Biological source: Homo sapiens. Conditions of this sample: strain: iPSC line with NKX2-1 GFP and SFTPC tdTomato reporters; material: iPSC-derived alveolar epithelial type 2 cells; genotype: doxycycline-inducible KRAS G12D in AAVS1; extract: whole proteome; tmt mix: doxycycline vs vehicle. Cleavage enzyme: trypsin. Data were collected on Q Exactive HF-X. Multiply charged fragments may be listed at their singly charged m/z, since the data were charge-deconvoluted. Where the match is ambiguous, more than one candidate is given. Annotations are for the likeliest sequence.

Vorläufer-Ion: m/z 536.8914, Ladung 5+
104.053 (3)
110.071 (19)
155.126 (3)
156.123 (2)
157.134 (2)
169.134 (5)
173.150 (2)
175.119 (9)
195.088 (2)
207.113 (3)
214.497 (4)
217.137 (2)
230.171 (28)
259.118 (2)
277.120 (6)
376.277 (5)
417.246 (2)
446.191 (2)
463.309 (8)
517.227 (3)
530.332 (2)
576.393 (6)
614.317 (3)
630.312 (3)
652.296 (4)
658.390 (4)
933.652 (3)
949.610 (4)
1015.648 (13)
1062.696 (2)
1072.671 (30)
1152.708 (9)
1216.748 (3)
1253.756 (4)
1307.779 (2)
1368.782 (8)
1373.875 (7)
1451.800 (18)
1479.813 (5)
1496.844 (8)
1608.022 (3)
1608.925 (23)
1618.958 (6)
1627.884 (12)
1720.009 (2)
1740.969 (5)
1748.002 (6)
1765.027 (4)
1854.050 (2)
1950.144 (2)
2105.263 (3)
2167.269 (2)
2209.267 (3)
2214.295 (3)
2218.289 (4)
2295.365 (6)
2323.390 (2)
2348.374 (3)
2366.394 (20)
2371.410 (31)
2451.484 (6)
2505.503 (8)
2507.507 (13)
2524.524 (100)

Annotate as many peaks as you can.
* 230.171 = tag ion
* 110.071 = immonium H
* 1015.648 = y6
* 1627.884 = y11
* 175.119 = y1
* 1152.708 = y7
* 1496.844 = y10
* 1368.782 = y9
* 1740.969 = y12
* 1479.813 = y10-NH3
* 658.390 = y5
* 1253.756 = y8
* 104.053 = immonium M
* 530.332 = y4
* 417.246 = y3
* 446.191 = int. HNGH
* 1854.050 = y13

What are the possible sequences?
NPVHNGHALLMQDTHK[TMT6plex]QLLER
Confidence in the match: 99%

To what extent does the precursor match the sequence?
With a calculated m/z of 536.8919, the error comes to -0.9 ppm.

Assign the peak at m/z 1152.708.
m/z 1152.708 = y7; the last 7 residues (HKQLLER), charge 1+.